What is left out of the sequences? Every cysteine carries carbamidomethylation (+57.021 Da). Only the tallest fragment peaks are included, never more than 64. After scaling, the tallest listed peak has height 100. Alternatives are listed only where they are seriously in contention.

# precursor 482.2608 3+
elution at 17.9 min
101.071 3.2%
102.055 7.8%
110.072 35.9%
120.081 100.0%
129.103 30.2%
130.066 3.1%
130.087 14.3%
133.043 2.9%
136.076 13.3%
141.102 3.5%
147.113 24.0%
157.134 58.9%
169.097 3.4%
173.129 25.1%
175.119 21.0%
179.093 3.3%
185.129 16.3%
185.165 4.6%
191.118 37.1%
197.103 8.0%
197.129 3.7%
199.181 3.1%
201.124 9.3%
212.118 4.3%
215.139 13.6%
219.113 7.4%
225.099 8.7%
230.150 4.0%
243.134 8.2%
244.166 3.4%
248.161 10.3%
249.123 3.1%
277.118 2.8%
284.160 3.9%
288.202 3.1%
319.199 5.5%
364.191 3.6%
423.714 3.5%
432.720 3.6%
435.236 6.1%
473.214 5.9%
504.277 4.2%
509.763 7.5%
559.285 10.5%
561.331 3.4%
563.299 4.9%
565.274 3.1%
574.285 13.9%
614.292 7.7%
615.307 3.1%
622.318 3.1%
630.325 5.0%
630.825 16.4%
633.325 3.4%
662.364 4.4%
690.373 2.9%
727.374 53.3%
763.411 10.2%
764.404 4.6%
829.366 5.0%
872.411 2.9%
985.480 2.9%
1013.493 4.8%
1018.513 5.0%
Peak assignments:
102.055	E immonium
129.103	y1-H2O
130.087	y1-NH3
147.113	y1
157.134	a2
185.129	b2
230.150	y2-H2O
248.161	y2
319.199	y3
509.763	y9²⁺
561.331	y5
565.274	y10-H2O²⁺
574.285	y10²⁺
622.318	y11-NH3²⁺
630.825	y11²⁺
1013.493	b9
1018.513	y9
First choice: AIIEEGDREIATK (very strong, 99%)
Modified residues: none; Molecular formula: C61H105N17O23; Monoisotopic mass: 1443.7569 Da; Share of listed intensity explained: 32%; Bond coverage: 8 of 12; Species: Mus musculus; Measured neutral mass: 1443.761 Da; Stretches of unproven order: A1-I2, E5-R8

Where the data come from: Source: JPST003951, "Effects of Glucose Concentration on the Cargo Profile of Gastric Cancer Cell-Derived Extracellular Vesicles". The biological material was derived from Mus musculus. Proteins were subjected to digestion with trypsin. Measured on Q Exactive.